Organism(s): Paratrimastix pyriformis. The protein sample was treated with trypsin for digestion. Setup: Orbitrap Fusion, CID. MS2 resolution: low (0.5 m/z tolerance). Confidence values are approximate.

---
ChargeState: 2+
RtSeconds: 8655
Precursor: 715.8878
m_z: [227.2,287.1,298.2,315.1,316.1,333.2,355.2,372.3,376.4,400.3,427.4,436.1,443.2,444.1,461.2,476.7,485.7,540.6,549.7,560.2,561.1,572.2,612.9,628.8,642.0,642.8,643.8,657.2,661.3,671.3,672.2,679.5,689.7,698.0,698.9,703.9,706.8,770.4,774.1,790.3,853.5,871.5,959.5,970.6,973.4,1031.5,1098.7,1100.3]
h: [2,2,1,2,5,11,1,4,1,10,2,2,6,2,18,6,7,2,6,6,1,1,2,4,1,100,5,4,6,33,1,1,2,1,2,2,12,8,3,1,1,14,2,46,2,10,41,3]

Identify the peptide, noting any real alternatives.
[TMT6plex]-GLPC[Carbamidomethyl]LTVQWGA (high, 99%)

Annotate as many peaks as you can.
287.1: b1; 315.1: y3-18; 316.1: y3-17; 333.2: y3; 372.3: a2; 400.3: b2; 443.2: y4-18; 461.2: y4; 560.2: y5; 561.1: y5+i; 657.2: b4; 661.3: y6; 706.8: precursor-18^2; 770.4: b5; 871.5: b6; 970.6: b7; 1031.5: y9; 1098.7: b8

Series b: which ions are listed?
b1, b2, b4, b5, b6, b7 and b8.

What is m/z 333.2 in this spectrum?
The ion observed at m/z 333.2 is y3. It represents the last 3 residues (WGA), charge 1+.

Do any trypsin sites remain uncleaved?
Count: 0.